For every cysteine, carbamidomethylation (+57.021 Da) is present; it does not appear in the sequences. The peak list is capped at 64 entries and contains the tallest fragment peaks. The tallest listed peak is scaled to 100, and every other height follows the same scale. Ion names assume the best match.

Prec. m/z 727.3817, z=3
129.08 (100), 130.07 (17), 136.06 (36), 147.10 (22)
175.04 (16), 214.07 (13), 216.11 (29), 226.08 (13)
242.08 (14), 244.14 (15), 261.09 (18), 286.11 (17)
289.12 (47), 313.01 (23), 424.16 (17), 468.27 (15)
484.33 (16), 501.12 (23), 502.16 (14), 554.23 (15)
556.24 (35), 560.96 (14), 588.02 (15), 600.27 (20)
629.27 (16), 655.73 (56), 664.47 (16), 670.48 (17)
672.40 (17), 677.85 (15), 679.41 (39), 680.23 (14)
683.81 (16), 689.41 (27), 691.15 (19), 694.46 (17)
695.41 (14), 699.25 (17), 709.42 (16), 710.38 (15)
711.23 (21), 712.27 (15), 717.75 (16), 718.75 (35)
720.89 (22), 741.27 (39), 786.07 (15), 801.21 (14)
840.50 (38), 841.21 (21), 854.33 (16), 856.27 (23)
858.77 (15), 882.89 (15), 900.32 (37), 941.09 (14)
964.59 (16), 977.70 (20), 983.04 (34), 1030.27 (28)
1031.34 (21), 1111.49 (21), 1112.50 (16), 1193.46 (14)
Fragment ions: 175.04: y1+, 216.11: b2+, 289.12: y2+, 313.01: b3+, 501.12: y4+ or b5+, 556.24: y11++, 629.27: y5+, 655.73: y20+++, 691.15: b15++, 699.25: b7+, 711.23: y6-NH3+, 741.27: y15++, 840.50: y17++ or b18++, 856.27: y8+, 983.04: y20++, 1111.49: y11+, 1112.50: y11+ 13C
Best match: SKPSTPTPSSVPSAGAVKPN(deam)NR
Confidence: 0.90
Not ruled out: SKPSTPTPSSVPSAGAVKPNN(deam)R, 0.10
The peaks do not settle the modification site.
Modified residues: deamidation on N20; Chemical formula: C92H154N28O33; Monoisotopic mass: 2179.1233 Da; Precursor error: -0.0 ppm; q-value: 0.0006; Observed mass: 2179.123 Da; Order taken from the database: S1-K2, S4-T7, P8-V11, P12-A14, A16-V17, K18-N20

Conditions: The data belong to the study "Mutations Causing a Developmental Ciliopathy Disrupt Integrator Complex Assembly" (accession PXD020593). Species listed for the study: Drosophila melanogaster and Homo sapiens. Experimental condition: strain: S2. The proteins had been digested by trypsin. Measurements were performed with Orbitrap Fusion as the instrument. Fragment tolerance: 0.5 m/z.